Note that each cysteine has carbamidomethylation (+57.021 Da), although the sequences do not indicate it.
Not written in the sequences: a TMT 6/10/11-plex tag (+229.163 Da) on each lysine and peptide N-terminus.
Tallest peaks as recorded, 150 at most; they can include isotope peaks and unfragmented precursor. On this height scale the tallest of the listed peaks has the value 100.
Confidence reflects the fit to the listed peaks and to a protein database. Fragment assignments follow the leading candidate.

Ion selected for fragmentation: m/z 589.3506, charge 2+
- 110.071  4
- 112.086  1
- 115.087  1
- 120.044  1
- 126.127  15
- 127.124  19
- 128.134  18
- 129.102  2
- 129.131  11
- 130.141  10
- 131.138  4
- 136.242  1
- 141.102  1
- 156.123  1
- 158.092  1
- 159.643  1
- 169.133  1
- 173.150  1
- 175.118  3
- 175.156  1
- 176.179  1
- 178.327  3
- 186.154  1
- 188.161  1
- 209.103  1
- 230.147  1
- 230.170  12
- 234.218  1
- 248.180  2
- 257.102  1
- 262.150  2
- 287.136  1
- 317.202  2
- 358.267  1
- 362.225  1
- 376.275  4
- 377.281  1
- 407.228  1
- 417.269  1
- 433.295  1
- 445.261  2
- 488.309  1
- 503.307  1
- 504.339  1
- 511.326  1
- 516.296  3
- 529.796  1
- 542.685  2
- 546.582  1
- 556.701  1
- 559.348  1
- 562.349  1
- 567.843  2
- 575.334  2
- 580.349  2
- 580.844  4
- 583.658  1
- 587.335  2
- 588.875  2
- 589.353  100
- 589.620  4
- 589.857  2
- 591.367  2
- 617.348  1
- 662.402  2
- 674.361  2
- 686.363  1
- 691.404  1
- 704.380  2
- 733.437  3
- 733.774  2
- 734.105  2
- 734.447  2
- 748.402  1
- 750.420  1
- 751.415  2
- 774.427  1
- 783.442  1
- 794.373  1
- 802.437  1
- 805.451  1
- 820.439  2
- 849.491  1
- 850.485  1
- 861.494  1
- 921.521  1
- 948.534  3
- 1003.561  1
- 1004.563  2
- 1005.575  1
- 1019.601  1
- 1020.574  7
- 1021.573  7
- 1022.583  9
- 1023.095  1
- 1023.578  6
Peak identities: 589.353: precursor^2+, 127.124: tag reporter, 128.134: tag reporter, 126.127: tag reporter, 230.170: cleaved tag, 129.131: tag reporter, 130.141: tag reporter, 376.275: y1, 580.844: precursor-NH3^2+, 131.138: tag reporter, 733.437: y5, 516.296: b3, 734.447: y5 isotope, 591.367: y3, 445.261: b2, 674.361: b5, 317.202: b1, 580.349: precursor-H2O^2+, 662.402: y4, 587.335: b4, 589.857: precursor^2+ isotope, 861.494: y6, 504.339: y2, 488.309: a3, 802.437: b6, 377.281: y1 isotope, 417.269: a2, 358.267: y1-H2O, 774.427: a6, 287.136: internal-ASQ
Call: SQAASQK
P(correct): 0.99
Modified residues: only the fixed ones
Elemental formula: C44[13C]8H90N12[15N]2O16
Mass error: -0.2 ppm
Matched intensity: 69%
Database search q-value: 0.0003
From protein: SURP and G-patch domain-containing protein 1 (SUGP1, Q8IWZ8)
Neutral mass: 1176.687 Da

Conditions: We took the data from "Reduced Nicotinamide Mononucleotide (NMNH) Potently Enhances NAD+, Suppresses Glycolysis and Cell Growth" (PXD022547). The sample material stems from Homo sapiens. Recorded for this sample: material: cultured cells. Proteins were subjected to digestion with trypsin. Instrument: Orbitrap Fusion Lumos, HCD.